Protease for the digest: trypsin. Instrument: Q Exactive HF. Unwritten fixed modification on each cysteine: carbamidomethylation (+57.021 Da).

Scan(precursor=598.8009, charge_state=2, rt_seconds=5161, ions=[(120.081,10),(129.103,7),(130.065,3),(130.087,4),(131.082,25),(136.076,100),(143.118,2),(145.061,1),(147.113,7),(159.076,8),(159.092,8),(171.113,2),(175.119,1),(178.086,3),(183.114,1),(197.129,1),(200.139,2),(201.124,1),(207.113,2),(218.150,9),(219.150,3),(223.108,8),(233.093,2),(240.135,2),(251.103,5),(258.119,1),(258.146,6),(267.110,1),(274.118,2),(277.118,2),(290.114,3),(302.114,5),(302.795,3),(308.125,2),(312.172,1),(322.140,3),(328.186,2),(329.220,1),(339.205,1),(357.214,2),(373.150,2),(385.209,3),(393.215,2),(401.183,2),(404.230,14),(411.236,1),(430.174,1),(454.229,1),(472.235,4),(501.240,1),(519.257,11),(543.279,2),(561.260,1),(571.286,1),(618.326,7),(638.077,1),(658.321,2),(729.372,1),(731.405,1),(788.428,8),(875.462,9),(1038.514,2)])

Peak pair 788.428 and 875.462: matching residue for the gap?
The difference is 87.034, which corresponds to serine (S), residue mass 87.032.

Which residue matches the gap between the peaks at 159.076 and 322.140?
The distance between the peaks is 163.064, which fits the residue mass of tyrosine (Y), 163.063.

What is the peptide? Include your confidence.
SAYSGLVDWAK
Posterior probability: 0.99
Also possible: none found

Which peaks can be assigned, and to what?
y1 147.113 | y2 218.150 | y3 404.230 | y4 519.257 | y5 618.326 | y6 731.405 | y7 788.428 | y8 875.462 | b2 159.076 | b3 322.140 | y1-H2O 129.103 | y1-NH3 130.087 | y2-H2O 200.139 | y2-NH3 201.124 | y4-H2O 501.240 | a2 131.082 | internal GL-CO 143.118 | internal SG 145.061 | internal GL 171.113 | internal YS-CO 223.108 | internal YS-H2O 233.093 | internal SGL-H2O 240.135 | internal YS 251.103 | internal SGL 258.146 | internal DW-CO 274.118 | internal YSG-H2O 290.114 | internal DW 302.114 | internal YSG 308.125 | internal LVD 328.186 | internal SGLV 357.214 | internal DWA 373.150 | internal GLVD 385.209 | internal VDW 401.183 | imm(Y) 136.076 | imm(W) 159.092

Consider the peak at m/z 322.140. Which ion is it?
It is b3 at m/z 322.140: the first 3 residues (SAY), charge 1+.